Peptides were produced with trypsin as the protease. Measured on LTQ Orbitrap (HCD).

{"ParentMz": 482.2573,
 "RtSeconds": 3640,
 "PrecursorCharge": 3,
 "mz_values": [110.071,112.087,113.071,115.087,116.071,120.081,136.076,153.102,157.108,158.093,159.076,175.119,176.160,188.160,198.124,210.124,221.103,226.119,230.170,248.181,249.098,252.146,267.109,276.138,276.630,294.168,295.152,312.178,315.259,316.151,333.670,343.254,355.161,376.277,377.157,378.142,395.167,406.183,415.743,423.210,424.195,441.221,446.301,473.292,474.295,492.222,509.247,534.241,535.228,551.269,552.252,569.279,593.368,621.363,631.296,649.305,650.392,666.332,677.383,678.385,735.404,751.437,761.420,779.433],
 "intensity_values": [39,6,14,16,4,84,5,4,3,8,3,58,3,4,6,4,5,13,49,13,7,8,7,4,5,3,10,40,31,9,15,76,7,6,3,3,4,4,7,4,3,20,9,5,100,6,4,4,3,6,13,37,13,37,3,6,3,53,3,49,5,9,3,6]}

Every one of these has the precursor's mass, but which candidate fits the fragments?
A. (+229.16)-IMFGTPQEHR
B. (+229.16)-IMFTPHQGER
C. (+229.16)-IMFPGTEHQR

Best fit: A

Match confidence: firm, 99%
Explained peaks:
* 110.071 = immonium H
* 112.087 = immonium R-NH3
* 120.081 = immonium F
* 157.108 = y_1-H2O
* 158.093 = y_1-NH3
* 159.076 = internal GT
* 175.119 = y_1
* 198.124 = internal PQ-CO
* 226.119 = internal PQ
* 230.170 = whole tag
* 249.098 = internal EH-H2O
* 267.109 = internal EH
* 276.138 = y_4-H2O^2+
* 276.630 = y_4-NH3^2+
* 294.168 = y_2-H2O
* 295.152 = y_2-NH3
* 312.178 = y_2
* 315.259 = a_1
* 333.670 = y_5^2+
* 343.254 = b_1
* 355.161 = internal PQE
* 377.157 = internal QEH-H2O
* 395.167 = internal QEH
* 423.210 = y_3-H2O
* 424.195 = y_3-NH3
* 441.221 = y_3
* 446.301 = a_2
* 474.295 = b_2
* 492.222 = internal PQEH
* 551.269 = y_4-H2O
* 552.252 = y_4-NH3
* 569.279 = y_4
* 593.368 = a_3
* 621.363 = b_3
* 649.305 = y_5-NH3
* 650.392 = a_4
* 666.332 = y_5
* 678.385 = b_4
* 751.437 = a_5
* 761.420 = b_5-H2O
* 779.433 = b_5